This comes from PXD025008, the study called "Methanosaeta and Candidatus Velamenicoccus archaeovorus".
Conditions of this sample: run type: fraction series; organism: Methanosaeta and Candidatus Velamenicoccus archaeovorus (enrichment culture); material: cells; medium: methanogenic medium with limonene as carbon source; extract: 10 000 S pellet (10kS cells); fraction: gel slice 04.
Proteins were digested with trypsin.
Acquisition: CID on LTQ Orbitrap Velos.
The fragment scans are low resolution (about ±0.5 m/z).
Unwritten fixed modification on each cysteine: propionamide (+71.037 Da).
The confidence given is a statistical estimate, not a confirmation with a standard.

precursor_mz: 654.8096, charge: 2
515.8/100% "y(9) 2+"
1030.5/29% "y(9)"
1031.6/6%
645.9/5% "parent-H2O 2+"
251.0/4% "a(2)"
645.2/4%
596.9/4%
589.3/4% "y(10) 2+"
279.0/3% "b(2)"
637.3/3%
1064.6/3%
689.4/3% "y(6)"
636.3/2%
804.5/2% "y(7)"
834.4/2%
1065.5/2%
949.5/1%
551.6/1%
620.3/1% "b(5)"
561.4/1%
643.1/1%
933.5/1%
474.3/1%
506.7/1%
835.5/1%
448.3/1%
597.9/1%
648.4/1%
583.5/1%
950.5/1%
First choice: MFPEDQAETLK
Certainty: high, 99%
Modifications: none
Formula: C57H89N13O20S
Share of listed intensity explained: 79%
Bond coverage: 4 of 10